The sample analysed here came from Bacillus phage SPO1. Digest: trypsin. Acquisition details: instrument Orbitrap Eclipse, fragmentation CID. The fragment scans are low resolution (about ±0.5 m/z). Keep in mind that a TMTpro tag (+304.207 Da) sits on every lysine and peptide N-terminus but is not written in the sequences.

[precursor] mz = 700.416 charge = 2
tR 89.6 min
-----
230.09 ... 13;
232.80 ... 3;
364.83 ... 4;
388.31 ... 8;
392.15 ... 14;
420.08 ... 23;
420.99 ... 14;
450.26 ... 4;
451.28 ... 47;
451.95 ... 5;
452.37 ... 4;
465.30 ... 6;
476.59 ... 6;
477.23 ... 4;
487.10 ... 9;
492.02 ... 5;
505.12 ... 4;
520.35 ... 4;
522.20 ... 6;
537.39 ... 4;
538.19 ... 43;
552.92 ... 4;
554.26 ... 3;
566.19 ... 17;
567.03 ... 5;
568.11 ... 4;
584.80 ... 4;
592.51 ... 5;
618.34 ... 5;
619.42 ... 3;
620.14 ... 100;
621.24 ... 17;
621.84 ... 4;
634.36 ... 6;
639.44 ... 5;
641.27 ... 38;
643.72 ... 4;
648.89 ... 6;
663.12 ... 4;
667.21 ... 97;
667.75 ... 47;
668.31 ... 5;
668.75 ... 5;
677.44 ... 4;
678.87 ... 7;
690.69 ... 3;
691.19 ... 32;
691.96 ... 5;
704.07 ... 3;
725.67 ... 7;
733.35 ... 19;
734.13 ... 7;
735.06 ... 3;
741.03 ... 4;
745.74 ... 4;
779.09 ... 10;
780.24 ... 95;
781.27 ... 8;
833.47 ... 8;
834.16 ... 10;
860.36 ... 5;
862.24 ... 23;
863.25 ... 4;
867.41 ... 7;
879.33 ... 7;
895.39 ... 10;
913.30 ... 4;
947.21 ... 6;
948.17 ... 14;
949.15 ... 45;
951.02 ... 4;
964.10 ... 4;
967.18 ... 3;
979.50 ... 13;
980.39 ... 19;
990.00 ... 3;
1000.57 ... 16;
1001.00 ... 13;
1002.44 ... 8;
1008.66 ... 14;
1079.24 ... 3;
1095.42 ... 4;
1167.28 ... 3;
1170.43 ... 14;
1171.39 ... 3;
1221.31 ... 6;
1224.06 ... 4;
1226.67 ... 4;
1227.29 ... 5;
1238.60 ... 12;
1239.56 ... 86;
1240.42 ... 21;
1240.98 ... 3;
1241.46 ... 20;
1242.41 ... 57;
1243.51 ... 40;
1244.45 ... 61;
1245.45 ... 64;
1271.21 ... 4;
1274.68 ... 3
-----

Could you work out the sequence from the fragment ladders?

Precursor (2+) at m/z 700.416: neutral mass 1398.817 Da.

y ladder as read from the C-terminus, with water plus a proton (19.018) as the base:
y1 451.28: +432.26 = K(+304.21)
y2 538.19: +86.91 = S
y3 667.21: +129.02 = E
y4 780.24: +113.03 = L/I
y5 895.39: +115.15 = D
y6 1008.66: +113.27 = L/I
From the final y ion to the whole peptide (MH+): 391.16 = S with the terminal +304.21

Here is the b series, read from the N-terminus and starting from a proton (1.007):
b1 392.15: +391.14 = S with the terminal +304.21
b2 505.12: +112.97 = L/I
b3 620.14: +115.02 = D
b4 733.35: +113.21 = L/I
b5 862.24: +128.89 = E
b6 949.15: +86.91 = S
MH+ minus water minus the last b ion: 432.66 = K(+304.21)

Match: SLDLESK, calculated mass 1398.822 Da. Note that the steps do not separate L from I.

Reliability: high, 99%
Ions assigned:
620.14	b3
667.21	y3
780.24	y4
451.28	y1
949.15	b6
538.19	y2
691.19	parent-H2O++
862.24	b5
733.35	b4
621.24	b3 isotope
392.15	b1
1008.66	y6
895.39	y5
487.10	b2-H2O
781.27	y4 isotope
863.25	b5 isotope
477.23	a2
505.12	b2